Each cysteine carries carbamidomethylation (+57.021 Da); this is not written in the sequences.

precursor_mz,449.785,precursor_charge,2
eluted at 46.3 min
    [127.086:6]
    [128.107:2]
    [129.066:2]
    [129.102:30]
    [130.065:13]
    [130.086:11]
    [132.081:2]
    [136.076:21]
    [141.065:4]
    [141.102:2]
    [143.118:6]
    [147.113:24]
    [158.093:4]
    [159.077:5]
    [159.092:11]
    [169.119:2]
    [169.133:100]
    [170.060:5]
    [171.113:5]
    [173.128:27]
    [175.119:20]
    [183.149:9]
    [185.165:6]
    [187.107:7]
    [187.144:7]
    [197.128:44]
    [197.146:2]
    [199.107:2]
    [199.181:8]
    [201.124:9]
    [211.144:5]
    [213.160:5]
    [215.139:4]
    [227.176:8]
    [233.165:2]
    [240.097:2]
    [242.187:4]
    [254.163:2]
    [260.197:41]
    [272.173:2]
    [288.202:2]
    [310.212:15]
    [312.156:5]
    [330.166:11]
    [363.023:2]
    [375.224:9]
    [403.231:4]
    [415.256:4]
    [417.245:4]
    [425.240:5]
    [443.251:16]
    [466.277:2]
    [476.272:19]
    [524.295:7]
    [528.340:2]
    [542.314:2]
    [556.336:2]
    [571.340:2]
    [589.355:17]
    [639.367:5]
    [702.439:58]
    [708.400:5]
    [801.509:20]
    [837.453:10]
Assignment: PVLLTDLK - confident
Formula: C42H75N9O12
Calculated mass: 897.5535 Da
Species: Homo sapiens
Measured neutral mass: 897.555 Da
Marked peaks: y1-H2O at 129.10, y1-NH3 at 130.09, y1 at 147.11, a2 at 169.13, int VL-CO at 185.17, int LT-CO at 187.14, b2 at 197.13, int LL-CO at 199.18, int VL at 213.16, int LT at 215.14, int LL at 227.18, y2-H2O at 242.19, y2 at 260.20, b3 at 310.21, int LTD-H2O at 312.16, int LTD at 330.17, y3 at 375.22, int LLTD at 443.25, y4 at 476.27, y5-H2O at 571.34, y5 at 589.36, b6 at 639.37, y6 at 702.44, y7 at 801.51

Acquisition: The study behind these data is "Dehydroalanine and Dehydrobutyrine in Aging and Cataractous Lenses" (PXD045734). This sample is of Homo sapiens origin. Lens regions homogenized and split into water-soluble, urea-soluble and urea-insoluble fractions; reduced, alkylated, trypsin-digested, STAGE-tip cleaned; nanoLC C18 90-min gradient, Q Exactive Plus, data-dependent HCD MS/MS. The sample: material: lens fiber cells; extract: urea-insoluble fraction; lens region: inner nucleus. Protein digestion was performed with trypsin. Peptides were fragmented with HCD.